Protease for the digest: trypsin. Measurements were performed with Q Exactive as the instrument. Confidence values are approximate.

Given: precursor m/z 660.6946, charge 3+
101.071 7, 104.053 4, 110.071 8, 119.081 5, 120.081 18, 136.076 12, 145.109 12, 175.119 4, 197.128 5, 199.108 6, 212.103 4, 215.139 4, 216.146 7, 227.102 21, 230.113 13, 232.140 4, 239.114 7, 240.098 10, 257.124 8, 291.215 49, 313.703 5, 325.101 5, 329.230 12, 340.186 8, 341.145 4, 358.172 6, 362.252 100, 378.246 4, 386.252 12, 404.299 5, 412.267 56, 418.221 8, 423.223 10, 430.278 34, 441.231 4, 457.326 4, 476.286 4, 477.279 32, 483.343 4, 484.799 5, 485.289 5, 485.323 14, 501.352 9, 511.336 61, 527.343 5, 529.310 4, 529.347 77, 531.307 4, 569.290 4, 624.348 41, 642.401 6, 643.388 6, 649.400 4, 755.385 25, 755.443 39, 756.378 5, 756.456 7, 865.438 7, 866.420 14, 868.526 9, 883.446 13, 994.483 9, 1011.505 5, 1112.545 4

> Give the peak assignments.
y_1 291.215, y_2 362.252, y_3 477.279, y_4 624.348, y_5 755.385, y_6 883.446, y_7 1011.505, y_8 1112.545, b_1 216.146, b_2 329.230, b_3 430.278, b_4 529.347, b_6 755.443, b_7 868.526, y_6-H2O 865.438, y_6-NH3 866.420, y_7-NH3 994.483, b_3-H2O 412.267, b_4-H2O 511.336, a_4 501.352, int(VP) 197.128, int(PE-CO) 199.108, int(TQ-H2O) 212.103, int(LT) 215.139, int(PE) 227.102, int(TQ) 230.113, int(QQ) 257.124, int(PEL) 340.186, int(TQQ) 358.172, int(PELT) 441.231, int(PELTQ) 569.290, immonium Q 101.071, immonium M 104.053, immonium F 120.081, cleaved tag 145.109

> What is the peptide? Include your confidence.
[iTRAQ4plex]-ALTVPELTQQMFDAK[iTRAQ4plex]
Match probability: 99%

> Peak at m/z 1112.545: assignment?
m/z: 1112.545 | Ion: y_8 | Description: the last 8 residues (TQQMFDAK), charge 1+

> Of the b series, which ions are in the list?
b1, b2, b3, b4, b6 and b7.

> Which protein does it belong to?
Tubulin beta-3 chain (Tubb3, Q9ERD7), residues 283 to 297; number of other genes with the same peptide: 3.

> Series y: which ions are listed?
y1, y2, y3, y4, y5, y6, y7 and y8.